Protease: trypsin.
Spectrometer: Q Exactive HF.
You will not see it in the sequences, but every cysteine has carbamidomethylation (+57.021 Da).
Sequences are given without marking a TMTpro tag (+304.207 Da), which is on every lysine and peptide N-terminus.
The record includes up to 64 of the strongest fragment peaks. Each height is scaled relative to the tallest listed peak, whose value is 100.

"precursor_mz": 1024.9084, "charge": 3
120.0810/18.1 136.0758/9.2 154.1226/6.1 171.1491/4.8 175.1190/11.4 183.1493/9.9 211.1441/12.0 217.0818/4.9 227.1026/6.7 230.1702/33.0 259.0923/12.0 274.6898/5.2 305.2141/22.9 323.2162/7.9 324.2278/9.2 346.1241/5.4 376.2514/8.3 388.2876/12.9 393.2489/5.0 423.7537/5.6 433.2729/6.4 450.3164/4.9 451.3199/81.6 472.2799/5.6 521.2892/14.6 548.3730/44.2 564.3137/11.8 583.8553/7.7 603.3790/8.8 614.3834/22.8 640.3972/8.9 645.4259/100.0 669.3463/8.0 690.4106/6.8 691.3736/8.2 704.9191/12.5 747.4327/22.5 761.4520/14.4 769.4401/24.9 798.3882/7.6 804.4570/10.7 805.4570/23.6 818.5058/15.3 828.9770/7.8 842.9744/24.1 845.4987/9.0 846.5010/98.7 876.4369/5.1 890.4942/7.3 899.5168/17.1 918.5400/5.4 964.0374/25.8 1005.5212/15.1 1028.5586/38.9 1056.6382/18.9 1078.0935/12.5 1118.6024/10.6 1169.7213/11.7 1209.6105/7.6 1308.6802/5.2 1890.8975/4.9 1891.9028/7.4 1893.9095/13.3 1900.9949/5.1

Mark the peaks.
451.3199 -> y1, 548.3730 -> y2, 274.6898 -> y2(2+), 645.4259 -> y3, 323.2162 -> y3(2+), 805.4570 -> y4, 918.5400 -> y5, 521.2892 -> b2, 583.8553 -> b5(2+), 640.3972 -> b6(2+), 704.9191 -> b7(2+), 769.4401 -> b8(2+), 842.9744 -> b9(2+), 899.5168 -> b10(2+), 964.0374 -> b11(2+), 1028.5586 -> b12(2+), 1078.0935 -> b13(2+), 259.0923 -> EE internal, 761.4520 -> DVNK internal, 120.0810 -> imm F, 305.2141 -> whole tag

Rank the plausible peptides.
TDVNKIEEFLEEVLCPPK 99%

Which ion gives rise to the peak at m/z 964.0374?
At m/z 964.0374 the ion is b11(2+), which denotes the first 11 residues (TDVNKIEEFLE), charge 2+.

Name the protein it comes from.
Chloride intracellular channel protein 4 (Clic4, Q9QYB1), residues 86 to 103.